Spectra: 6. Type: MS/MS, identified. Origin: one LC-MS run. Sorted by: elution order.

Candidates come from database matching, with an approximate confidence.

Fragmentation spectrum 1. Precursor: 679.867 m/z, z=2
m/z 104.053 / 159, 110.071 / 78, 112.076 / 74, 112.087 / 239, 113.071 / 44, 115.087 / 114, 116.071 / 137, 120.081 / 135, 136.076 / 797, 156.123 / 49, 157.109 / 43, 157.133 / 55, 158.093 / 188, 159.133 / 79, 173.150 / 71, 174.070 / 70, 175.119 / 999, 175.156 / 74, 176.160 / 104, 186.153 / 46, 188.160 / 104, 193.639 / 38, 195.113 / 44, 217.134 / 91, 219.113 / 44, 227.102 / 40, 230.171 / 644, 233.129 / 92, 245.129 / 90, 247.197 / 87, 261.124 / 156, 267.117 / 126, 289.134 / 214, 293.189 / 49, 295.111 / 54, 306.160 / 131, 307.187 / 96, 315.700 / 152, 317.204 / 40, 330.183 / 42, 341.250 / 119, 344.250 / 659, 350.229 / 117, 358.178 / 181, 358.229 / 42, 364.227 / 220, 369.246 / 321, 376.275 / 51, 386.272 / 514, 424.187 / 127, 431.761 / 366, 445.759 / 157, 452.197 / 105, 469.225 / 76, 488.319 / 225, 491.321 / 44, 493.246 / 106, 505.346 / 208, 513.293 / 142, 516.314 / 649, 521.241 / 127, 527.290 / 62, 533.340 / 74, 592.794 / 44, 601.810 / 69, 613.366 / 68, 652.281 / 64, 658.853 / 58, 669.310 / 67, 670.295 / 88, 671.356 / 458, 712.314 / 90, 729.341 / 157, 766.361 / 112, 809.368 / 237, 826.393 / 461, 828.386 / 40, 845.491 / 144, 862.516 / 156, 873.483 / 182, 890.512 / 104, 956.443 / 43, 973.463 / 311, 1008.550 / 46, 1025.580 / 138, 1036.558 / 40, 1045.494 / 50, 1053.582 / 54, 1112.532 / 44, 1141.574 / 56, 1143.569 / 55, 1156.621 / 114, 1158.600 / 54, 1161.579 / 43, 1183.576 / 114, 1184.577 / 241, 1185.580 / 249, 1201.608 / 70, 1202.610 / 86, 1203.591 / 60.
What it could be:
* [TMT6plex]-RFPPYYMR | very strong, 99%
Molecular formula: C62[13C]4H96N15[15N]O13S | Theoretical neutral mass: 1357.7168 Da | Neutral mass: 1357.719 Da
Labelled peaks: 175.119 = y_1+, 306.160 = y_2+, 469.225 = y_3+, 729.341 = y_5+, 826.393 = y_6+, 973.463 = y_7+, 386.272 = b_1+, 533.340 = b_2+, 364.227 = b_4++, 890.512 = b_5+, 445.759 = b_5++, 1053.582 = b_6+, 527.290 = b_6++, 157.109 = y_1-H2O+, 158.093 = y_1-NH3+, 289.134 = y_2-NH3+, 452.197 = y_3-NH3+, 712.314 = y_5-NH3+, 809.368 = y_6-NH3+, 956.443 = y_7-NH3+, 516.314 = b_2-NH3+, 613.366 = b_3-NH3+, 873.483 = b_5-NH3+, 505.346 = a_2+, 862.516 = a_5+, 1025.580 = a_6+, 671.356 = parent-NH3++, 195.113 = internal PP, 217.134 = internal FP-CO, 233.129 = internal PY-CO, 245.129 = internal FP, 261.124 = internal PY, 267.117 = internal YM-CO, 295.111 = internal YM, 358.178 = internal PPY, 424.187 = internal PYY, 521.241 = internal PPYY, 652.281 = internal PPYYM, 104.053 = immonium M, 112.087 = immonium R-NH3, 120.081 = immonium F, 136.076 = immonium Y, 230.171 = whole tag

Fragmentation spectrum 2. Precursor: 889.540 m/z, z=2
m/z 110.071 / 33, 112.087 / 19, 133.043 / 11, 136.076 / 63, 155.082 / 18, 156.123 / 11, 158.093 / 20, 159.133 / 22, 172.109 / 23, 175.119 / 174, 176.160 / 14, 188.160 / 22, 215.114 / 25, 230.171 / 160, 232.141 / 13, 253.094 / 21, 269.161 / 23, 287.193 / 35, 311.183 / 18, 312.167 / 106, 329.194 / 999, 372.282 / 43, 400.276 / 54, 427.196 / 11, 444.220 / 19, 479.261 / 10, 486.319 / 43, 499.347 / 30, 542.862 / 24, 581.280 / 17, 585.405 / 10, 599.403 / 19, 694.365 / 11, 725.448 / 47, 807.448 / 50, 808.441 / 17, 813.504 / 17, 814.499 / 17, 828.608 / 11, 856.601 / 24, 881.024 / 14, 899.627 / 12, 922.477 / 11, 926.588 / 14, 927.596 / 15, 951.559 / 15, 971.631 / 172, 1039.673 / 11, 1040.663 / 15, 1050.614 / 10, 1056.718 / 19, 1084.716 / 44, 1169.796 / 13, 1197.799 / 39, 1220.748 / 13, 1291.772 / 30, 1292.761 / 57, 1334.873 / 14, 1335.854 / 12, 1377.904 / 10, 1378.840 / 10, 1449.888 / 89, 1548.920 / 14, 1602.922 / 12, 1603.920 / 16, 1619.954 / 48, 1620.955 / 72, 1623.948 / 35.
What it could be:
* [TMT6plex]-GIVK[TMT6plex]DIIHDPGR | very strong, 99%
Molecular formula: C74[13C]8H138N20[15N]2O21 | Theoretical neutral mass: 1777.0616 Da | Neutral mass: 1777.065 Da
Labelled peaks: 175.119 = y_1+, 232.141 = y_2+, 329.194 = y_3+, 444.220 = y_4+, 581.280 = y_5+, 694.365 = y_6+, 807.448 = y_7+, 922.477 = y_8+, 287.193 = b_1+, 400.276 = b_2+, 499.347 = b_3+, 856.601 = b_4+, 971.631 = b_5+, 1084.716 = b_6+, 542.862 = b_6++, 1197.799 = b_7+, 599.403 = b_7++, 1449.888 = b_9+, 725.448 = b_9++, 158.093 = y_1-NH3+, 215.114 = y_2-NH3+, 311.183 = y_3-H2O+, 312.167 = y_3-NH3+, 427.196 = y_4-NH3+, 372.282 = a_2+, 828.608 = a_4+, 1056.718 = a_6+, 881.024 = parent-NH3++, 155.082 = internal PG, 253.094 = internal HD, 479.261 = internal DIIH, 110.071 = immonium H, 112.087 = immonium R-NH3, 230.171 = whole tag

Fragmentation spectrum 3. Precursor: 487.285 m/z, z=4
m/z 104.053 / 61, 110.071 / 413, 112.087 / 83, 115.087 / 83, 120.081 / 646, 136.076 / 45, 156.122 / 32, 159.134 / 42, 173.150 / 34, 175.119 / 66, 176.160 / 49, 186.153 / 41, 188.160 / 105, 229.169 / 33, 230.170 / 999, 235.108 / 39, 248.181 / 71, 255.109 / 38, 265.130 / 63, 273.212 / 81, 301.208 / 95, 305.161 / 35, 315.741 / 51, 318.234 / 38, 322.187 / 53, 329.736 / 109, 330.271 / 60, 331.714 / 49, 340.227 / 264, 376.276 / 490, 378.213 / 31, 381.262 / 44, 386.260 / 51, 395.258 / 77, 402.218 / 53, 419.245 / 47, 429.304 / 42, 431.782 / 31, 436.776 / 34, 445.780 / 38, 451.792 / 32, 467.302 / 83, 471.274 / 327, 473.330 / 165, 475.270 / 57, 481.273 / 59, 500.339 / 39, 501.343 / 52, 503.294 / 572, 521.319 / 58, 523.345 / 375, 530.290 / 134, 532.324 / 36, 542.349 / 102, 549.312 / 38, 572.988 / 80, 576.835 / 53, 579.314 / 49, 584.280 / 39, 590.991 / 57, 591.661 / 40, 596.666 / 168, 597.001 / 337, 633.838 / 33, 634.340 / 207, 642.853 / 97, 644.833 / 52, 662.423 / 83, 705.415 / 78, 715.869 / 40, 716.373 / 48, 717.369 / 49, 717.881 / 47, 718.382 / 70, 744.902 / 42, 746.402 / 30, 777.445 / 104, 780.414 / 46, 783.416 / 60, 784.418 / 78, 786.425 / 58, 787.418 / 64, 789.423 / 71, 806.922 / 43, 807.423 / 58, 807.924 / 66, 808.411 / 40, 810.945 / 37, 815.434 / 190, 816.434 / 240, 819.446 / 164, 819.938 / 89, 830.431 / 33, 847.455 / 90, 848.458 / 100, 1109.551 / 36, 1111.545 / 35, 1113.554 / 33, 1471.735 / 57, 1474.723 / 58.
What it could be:
* [TMT6plex]-AK[TMT6plex]MTDFDRFK[TMT6plex] | very strong, 99%
Molecular formula: C80[13C]12H147N18[15N]3O22S | Theoretical neutral mass: 1945.1064 Da | Neutral mass: 1945.111 Da
Labelled peaks: 376.276 = y_1+, 523.345 = y_2+, 340.227 = y_3++, 471.274 = y_5++, 579.314 = y_7++, 644.833 = y_8++, 549.312 = y_9+++, 301.208 = b_1+, 329.736 = b_2++, 395.258 = b_3++, 445.780 = b_4++, 503.294 = b_5++, 576.835 = b_6++, 634.340 = b_7++, 475.270 = b_8+++, 662.423 = y_3-NH3+, 331.714 = y_3-NH3++, 777.445 = y_4-NH3+, 436.776 = b_4-H2O++, 273.212 = a_1+, 104.053 = immonium M, 112.087 = immonium R-NH3, 120.081 = immonium F, 230.170 = whole tag

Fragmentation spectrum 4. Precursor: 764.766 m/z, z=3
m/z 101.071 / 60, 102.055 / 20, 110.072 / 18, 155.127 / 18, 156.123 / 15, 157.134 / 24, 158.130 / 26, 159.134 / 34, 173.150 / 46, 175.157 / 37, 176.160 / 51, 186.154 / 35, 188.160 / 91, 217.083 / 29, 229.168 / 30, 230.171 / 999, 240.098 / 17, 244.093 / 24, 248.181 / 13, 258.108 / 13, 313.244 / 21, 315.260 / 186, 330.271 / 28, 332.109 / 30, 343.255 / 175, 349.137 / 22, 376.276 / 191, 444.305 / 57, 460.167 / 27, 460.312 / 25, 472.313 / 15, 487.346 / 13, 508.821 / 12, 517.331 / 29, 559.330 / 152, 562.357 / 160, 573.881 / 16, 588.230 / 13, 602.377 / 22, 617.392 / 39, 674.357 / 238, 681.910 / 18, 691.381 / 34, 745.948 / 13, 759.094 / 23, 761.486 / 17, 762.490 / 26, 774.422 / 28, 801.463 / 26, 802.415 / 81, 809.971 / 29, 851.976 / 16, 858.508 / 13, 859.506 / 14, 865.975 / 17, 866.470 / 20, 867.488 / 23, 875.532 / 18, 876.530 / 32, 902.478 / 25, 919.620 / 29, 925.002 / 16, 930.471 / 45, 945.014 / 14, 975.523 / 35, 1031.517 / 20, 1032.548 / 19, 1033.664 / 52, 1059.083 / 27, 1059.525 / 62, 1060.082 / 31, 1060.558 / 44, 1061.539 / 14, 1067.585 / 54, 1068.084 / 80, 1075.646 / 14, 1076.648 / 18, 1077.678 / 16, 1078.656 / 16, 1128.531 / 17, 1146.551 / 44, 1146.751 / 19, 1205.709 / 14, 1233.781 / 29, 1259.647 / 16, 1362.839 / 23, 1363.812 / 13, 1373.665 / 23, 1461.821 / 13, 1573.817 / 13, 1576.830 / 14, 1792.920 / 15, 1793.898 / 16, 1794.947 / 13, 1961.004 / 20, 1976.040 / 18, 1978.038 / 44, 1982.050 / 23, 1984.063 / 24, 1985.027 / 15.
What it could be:
* [TMT6plex]-ITDDQQESLNK[TMT6plex]WK[TMT6plex] | very strong, 99%
Molecular formula: C93[13C]12H169N22[15N]3O31 | Theoretical neutral mass: 2291.2730 Da | Neutral mass: 2291.276 Da
Labelled peaks: 376.276 = y_1+, 562.357 = y_2+, 919.620 = y_3+, 460.312 = y_3++, 1033.664 = y_4+, 517.331 = y_4++, 1146.751 = y_5+, 573.881 = y_5++, 1233.781 = y_6+, 617.392 = y_6++, 1362.839 = y_7+, 681.910 = y_7++, 745.948 = y_8++, 809.971 = y_9++, 867.488 = y_10++, 925.002 = y_11++, 975.523 = y_12++, 343.255 = b_1+, 444.305 = b_2+, 559.330 = b_3+, 674.357 = b_4+, 802.415 = b_5+, 930.471 = b_6+, 1059.525 = b_7+, 1146.551 = b_8+, 1259.647 = b_9+, 1373.665 = b_10+, 865.975 = b_11++, 508.821 = y_4-NH3++, 801.463 = y_9-NH3++, 1128.531 = b_8-H2O+, 315.260 = a_1+, 774.422 = a_5+, 902.478 = a_6+, 1031.517 = a_7+, 759.094 = parent-NH3+++, 217.083 = internal TD, 240.098 = internal QE-H2O, 244.093 = internal DQ, 258.108 = internal QE, 332.109 = internal TDD, 460.167 = internal TDDQ, 472.313 = internal NK[TMT6plex], 101.071 = immonium Q, 102.055 = immonium E, 230.171 = whole tag, 866.470 = b_11++ isotope

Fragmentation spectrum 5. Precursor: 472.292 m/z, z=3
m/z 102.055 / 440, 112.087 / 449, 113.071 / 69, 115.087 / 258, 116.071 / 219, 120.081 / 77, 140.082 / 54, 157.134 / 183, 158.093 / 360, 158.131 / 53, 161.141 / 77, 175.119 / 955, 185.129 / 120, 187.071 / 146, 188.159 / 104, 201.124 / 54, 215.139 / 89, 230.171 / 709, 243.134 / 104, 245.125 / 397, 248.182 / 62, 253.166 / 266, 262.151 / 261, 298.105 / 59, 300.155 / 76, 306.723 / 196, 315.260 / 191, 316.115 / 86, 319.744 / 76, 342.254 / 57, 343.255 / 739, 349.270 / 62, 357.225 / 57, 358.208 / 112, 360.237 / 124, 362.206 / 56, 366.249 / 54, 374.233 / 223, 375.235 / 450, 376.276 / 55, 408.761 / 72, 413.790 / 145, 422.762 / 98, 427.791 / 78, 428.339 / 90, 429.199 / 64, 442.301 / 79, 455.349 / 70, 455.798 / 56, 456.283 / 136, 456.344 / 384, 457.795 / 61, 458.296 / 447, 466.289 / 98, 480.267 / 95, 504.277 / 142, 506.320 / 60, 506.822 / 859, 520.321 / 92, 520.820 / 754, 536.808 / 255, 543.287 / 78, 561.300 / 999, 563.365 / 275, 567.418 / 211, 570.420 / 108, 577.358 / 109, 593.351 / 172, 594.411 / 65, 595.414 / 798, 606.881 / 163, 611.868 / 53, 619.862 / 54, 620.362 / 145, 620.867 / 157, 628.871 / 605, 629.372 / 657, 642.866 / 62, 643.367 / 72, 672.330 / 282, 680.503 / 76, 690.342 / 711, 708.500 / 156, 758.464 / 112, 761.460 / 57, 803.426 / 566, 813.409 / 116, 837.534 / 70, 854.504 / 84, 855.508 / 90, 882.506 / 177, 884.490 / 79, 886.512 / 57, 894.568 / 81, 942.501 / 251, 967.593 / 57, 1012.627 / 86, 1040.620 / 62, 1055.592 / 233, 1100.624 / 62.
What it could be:
* [TMT6plex]-LLRLEGELSR | very strong, 99%
Molecular formula: C59[13C]4H112N17[15N]O18 | Theoretical neutral mass: 1413.8507 Da | Neutral mass: 1413.854 Da
Labelled peaks: 175.119 = y_1+, 262.151 = y_2+, 375.235 = y_3+, 504.277 = y_4+, 561.300 = y_5+, 690.342 = y_6+, 803.426 = y_7+, 480.267 = y_8++, 536.808 = y_9++, 343.255 = b_1+, 306.723 = b_3++, 427.791 = b_5++, 1040.620 = b_7+, 520.820 = b_7++, 577.358 = b_8++, 158.093 = y_1-NH3+, 245.125 = y_2-NH3+, 357.225 = y_3-H2O+, 358.208 = y_3-NH3+, 543.287 = y_5-H2O+, 672.330 = y_6-H2O+, 942.501 = y_8-NH3+, 1055.592 = y_9-NH3+, 595.414 = b_3-NH3+, 708.500 = b_4-NH3+, 837.534 = b_5-NH3+, 894.568 = b_6-NH3+, 611.868 = b_9-H2O++, 315.260 = a_1+, 428.339 = a_2+, 466.289 = parent-H2O+++, 187.071 = internal EG, 201.124 = internal LS, 215.139 = internal LE-CO, 243.134 = internal LE, 298.105 = internal EGE-H2O, 300.155 = internal LEG, 316.115 = internal EGE, 429.199 = internal LEGE, 102.055 = immonium E, 112.087 = immonium R-NH3, 230.171 = whole tag

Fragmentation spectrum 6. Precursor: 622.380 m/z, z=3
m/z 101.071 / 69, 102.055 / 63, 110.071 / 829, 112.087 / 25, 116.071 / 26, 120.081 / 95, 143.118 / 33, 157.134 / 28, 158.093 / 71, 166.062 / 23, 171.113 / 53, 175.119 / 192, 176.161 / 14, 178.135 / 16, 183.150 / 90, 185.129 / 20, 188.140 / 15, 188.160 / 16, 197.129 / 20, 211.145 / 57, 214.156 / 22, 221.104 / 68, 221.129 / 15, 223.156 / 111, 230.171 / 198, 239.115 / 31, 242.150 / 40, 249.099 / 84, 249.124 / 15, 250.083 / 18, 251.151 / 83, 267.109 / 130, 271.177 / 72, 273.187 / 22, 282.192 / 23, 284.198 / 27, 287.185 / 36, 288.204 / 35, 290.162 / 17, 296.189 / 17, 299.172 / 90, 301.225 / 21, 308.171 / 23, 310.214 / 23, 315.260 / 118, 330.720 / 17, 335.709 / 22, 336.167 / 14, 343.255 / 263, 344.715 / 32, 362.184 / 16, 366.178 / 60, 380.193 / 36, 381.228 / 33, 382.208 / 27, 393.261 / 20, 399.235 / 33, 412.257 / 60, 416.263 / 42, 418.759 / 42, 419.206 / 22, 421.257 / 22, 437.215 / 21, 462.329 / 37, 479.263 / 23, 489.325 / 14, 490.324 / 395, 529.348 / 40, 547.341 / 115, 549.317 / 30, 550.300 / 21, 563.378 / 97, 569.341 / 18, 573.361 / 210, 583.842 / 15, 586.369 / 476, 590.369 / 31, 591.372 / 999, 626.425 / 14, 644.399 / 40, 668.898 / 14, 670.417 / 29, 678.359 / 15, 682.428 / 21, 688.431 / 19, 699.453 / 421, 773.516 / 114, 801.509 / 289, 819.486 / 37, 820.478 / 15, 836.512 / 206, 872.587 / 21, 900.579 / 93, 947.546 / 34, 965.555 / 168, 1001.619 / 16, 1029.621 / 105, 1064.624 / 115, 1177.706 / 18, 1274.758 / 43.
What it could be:
* [TMT6plex]-IFTPIVEHLGLQIR | very strong, 99%
Molecular formula: C85[13C]4H146N21[15N]O21 | Theoretical neutral mass: 1864.1137 Da | Neutral mass: 1864.118 Da
Labelled peaks: 175.119 = y_1+, 288.204 = y_2+, 416.263 = y_3+, 529.348 = y_4+, 586.369 = y_5+, 699.453 = y_6+, 836.512 = y_7+, 418.759 = y_7++, 965.555 = y_8+, 1064.624 = y_9+, 1177.706 = y_10+, 1274.758 = y_11+, 343.255 = b_1+, 490.324 = b_2+, 591.372 = b_3+, 688.431 = b_4+, 801.509 = b_5+, 900.579 = b_6+, 1029.621 = b_7+, 583.842 = b_8++, 668.898 = b_10++, 158.093 = y_1-NH3+, 271.177 = y_2-NH3+, 399.235 = y_3-NH3+, 569.341 = y_5-NH3+, 682.428 = y_6-NH3+, 819.486 = y_7-NH3+, 947.546 = y_8-H2O+, 573.361 = b_3-H2O+, 670.417 = b_4-H2O+, 315.260 = a_1+, 462.329 = a_2+, 563.378 = a_3+, 773.516 = a_5+, 872.587 = a_6+, 143.118 = internal LG-CO, 171.113 = internal LG, 183.150 = internal PI-CO, 211.145 = internal PI, 214.156 = internal LQ-CO, 221.129 = internal FT-CO, 223.156 = internal HL-CO, 239.115 = internal EH-CO, 242.150 = internal LQ, 249.099 = internal EH-H2O, 249.124 = internal FT, 251.151 = internal HL, 267.109 = internal EH, 284.198 = internal LGL, 299.172 = internal GLQ, 308.171 = internal HLG, 310.214 = internal PIV, 362.184 = internal EHL-H2O, 366.178 = internal VEH, 380.193 = internal EHL, 412.257 = internal LGLQ, 421.257 = internal HLGL, 437.215 = internal EHLG, 479.263 = internal IVEH, 101.071 = immonium Q, 102.055 = immonium E, 110.071 = immonium H, 112.087 = immonium R-NH3, 120.081 = immonium F, 230.171 = whole tag

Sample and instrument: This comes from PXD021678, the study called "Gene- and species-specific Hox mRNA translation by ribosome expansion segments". The sample material stems from Mus musculus. Digestion: trypsin. Instrument: LTQ Orbitrap Elite; fragmentation: HCD.